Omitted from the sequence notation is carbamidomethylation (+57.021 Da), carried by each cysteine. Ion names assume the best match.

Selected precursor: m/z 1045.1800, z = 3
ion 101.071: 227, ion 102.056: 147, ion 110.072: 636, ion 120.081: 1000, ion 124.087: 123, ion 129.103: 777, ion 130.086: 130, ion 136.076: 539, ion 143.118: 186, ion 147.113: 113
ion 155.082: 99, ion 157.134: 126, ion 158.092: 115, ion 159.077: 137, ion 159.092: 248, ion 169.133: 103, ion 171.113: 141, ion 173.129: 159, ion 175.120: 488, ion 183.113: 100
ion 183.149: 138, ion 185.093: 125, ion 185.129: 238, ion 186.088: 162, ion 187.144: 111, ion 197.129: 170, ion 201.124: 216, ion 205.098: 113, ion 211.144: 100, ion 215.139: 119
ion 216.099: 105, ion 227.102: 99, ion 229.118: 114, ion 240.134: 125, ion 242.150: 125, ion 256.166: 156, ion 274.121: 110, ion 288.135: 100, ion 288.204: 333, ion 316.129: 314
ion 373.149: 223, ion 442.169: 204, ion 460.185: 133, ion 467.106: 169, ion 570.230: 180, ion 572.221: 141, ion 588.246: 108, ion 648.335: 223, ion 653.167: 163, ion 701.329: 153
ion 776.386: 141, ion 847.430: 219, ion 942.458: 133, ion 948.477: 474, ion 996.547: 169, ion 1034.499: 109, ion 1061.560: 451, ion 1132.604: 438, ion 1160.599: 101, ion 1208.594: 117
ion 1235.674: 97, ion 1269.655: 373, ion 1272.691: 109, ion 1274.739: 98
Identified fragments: a1 101.071, immonium E 102.056, immonium H 110.072, immonium F 120.081, internal LG-28 143.118, internal AL-28 157.134, a2 158.092, immonium W 159.092, internal LG 171.113, y1 175.120, internal AL 185.129, b2 186.088, internal LT-28 187.144, internal LT-18 197.129, internal GF 205.098, internal LT 215.139, internal SQ 216.099, internal QL 242.150, y2 288.204, b3-17 316.129, b4-17 373.149, b5-17 460.185, b6-17 588.246, y6 648.335, b7-17 701.329, y7 776.386, y8 847.430, y9 948.477, y10 1061.560, y11 1132.604, y12 1269.655
Candidate: QGFGSQLGEFWLGNDNIHALTAQGSSELR picked at isotope +1 [85%]; else none of these [15%]
Modified residues: none | Molecular formula: C137H206N40O45 | Theoretical neutral mass: 3131.5061 Da | From protein: Ficolin-1 (FCN1, O00602) | Protein positions: 177-205 | Species: Homo sapiens | Measured neutral mass: 3132.518 Da (M+1 peak)

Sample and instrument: The sample comes from Homo sapiens. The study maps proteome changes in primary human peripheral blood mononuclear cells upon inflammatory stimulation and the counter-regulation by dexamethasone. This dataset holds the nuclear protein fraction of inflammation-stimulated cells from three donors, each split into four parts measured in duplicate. Recorded for this sample: material: peripheral blood mononuclear cells; treatment: inflammatory stimulation; extract: nuclear proteins; method: Q Exactive LC-MS/MS. Digestion was done with trypsin. Fragmentation used: HCD.